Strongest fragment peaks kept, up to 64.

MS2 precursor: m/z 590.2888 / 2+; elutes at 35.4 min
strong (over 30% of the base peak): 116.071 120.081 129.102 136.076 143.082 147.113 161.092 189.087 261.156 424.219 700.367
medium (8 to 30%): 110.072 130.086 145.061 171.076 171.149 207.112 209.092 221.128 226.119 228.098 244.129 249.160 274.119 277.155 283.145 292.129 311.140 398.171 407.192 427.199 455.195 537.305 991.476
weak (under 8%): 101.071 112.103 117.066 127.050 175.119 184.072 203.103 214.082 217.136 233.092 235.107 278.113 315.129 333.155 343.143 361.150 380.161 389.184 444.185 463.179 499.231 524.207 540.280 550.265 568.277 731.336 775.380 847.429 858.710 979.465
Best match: TSGSFYIYNK [0.99]
Modifications: none; Elemental formula: C55H78N12O17; Precursor error: +1.9 ppm; Intensity explained: 75%; Bond coverage: 7 of 9; From protein: Peptidase S9 prolyl oligopeptidase active sitedomain-containing protein (TPE_2272, S6A4T1); Measured neutral mass: 1178.563 Da; Residues the ladder does not order: T1-S2, G3-S4
Annotation: internal SG-CO at 117.066, Imm-F at 120.081, internal SG-H2O at 127.050, y(1)-H2O at 129.102, y(1)-NH3 at 130.086, Imm-Y at 136.076, internal SG at 145.061, y(1) at 147.113, a(2) at 161.092, b(2)-H2O at 171.076, b(2) at 189.087, internal SF-CO at 207.112, b(3)-H2O at 228.098, internal SF at 235.107, y(2)-NH3 at 244.129, internal YI-CO at 249.160, y(2) at 261.156, internal GSF-H2O at 274.119, internal YI at 277.155, internal YN at 278.113, internal FY-CO at 283.145, internal GSF at 292.129, internal FY at 311.140, b(4)-H2O at 315.129, internal SFY-H2O at 380.161, internal SFY at 398.171, y(3)-NH3 at 407.192, y(3) at 424.219, internal GSFY at 455.195, y(4) at 537.305, y(5) at 700.367, y(6) at 847.429

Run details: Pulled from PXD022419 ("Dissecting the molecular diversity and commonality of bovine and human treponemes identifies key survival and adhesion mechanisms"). enzyme=trypsin. Instrument = Q Exactive.